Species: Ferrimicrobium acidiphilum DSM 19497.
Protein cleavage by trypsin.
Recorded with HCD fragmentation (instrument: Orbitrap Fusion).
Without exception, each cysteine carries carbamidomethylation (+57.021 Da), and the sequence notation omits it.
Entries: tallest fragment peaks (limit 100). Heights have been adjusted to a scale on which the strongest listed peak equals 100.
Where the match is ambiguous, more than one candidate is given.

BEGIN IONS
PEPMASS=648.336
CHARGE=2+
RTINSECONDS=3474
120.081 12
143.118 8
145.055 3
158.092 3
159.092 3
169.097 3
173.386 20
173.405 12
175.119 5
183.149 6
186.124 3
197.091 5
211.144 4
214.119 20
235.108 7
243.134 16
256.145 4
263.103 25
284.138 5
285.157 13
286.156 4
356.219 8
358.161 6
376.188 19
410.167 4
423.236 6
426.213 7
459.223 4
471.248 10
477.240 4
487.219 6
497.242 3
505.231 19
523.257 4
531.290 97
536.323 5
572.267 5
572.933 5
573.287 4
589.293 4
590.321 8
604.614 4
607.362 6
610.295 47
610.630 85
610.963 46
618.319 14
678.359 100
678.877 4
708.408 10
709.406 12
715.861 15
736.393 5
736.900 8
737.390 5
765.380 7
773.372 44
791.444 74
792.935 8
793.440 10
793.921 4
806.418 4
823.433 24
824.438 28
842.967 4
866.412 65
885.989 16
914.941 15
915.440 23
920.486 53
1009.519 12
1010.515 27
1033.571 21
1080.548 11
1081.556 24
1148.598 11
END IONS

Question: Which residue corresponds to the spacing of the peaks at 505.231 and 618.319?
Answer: The step is 113.088; leucine or isoleucine (L/I) has residue mass 113.084 and matches it.

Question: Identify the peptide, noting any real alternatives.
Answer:
  FDLELFPATSR [firm]

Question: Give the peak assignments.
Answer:
- 120.08: immonium F
- 158.09: y1-NH3
- 175.12: y1
- 235.11: a2
- 263.10: b2
- 356.22: LEL internal
- 358.16: DLE internal
- 376.19: b3
- 471.25: DLEL internal
- 487.22: b4-H2O
- 505.23: b4
- 531.29: y5
- 590.32: a5
- 618.32: b5
- 678.36: y6
- 737.39: a6
- 765.38: b6
- 791.44: y7
- 920.49: y8
- 1033.57: y9
- 1148.60: y10
Looks chimeric with: VNAWDTALTFR (2+), giving b2 214.12, b3 285.16, y3 423.24, y4 536.32, y5 607.36, y6 708.41, y7 823.43, y8 1009.52, y9 1080.55